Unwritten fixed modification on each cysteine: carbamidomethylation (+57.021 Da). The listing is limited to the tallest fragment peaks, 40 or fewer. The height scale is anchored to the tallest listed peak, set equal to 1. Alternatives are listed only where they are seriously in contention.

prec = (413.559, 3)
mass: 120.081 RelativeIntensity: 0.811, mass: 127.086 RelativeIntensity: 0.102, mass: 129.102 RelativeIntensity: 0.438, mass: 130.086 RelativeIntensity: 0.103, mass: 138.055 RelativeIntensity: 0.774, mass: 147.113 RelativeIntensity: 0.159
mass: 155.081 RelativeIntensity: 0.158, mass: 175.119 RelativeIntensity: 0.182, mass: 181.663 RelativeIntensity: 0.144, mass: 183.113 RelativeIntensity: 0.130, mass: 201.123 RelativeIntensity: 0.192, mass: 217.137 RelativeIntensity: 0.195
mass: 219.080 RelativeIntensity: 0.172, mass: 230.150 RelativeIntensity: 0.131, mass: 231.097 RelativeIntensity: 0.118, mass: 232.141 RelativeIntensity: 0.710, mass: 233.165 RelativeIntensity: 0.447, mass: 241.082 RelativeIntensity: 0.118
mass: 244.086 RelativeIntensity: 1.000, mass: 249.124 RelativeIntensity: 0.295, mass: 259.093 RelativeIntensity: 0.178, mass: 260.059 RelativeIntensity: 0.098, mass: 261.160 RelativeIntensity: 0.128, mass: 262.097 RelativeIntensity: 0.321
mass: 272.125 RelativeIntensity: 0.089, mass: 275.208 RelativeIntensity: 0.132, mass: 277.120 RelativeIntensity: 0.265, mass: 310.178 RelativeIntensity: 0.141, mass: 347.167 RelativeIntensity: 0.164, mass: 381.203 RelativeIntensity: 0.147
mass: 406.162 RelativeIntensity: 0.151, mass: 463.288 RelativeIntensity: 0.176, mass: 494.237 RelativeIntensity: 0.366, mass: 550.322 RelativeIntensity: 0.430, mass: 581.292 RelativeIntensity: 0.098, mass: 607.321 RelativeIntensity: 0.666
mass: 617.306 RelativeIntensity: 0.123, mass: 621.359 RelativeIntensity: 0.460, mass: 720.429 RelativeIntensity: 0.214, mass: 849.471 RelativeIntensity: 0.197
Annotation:
y1 +K 147.11
y2 +K 275.21
y4 +ST 463.29
y5 +S 550.32
y6 +A 621.36
y7 +V 720.43
y8 +E 849.47
b2 +LF 261.16
y1-H2O 129.10
y1-NH3 130.09
a2 233.17
internal-FEE 406.16
imm(F) 120.08
Proposed peptides:
* LFEEVASSTKK (prob. 99%)
Matched intensity: 35%
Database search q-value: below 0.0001
Protein: Alanine--tRNA ligase (alaS, P9WFW7)

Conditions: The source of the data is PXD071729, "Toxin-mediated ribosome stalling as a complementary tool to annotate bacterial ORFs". Sampled organism(s): Mycobacterium tuberculosis H37Rv. The peptides result from digestion with trypsin. Acquired on Orbitrap Eclipse.